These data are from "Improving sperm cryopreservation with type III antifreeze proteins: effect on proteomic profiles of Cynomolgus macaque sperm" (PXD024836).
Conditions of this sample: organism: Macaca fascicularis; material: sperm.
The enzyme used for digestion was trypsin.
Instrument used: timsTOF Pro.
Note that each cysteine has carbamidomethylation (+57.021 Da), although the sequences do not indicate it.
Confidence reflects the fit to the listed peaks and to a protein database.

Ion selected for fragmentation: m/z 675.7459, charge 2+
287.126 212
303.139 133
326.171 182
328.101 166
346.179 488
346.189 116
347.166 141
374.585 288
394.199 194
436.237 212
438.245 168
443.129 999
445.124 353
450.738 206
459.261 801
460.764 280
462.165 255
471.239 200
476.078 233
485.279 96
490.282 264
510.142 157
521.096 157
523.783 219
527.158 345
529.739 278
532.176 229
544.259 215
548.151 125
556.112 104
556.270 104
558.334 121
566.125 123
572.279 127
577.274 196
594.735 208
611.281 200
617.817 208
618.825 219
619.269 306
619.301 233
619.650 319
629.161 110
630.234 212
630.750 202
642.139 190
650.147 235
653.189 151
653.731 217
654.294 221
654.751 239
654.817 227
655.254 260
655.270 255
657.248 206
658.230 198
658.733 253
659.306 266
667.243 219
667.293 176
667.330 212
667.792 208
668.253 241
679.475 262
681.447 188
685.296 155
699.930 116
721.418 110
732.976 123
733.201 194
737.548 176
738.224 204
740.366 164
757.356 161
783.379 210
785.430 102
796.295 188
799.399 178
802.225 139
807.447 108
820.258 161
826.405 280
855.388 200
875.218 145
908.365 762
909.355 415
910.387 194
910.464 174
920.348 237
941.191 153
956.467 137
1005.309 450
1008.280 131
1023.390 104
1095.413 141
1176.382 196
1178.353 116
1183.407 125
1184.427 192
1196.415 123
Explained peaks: -
Candidate: unknown
Precursor neutral mass: 1349.477 Da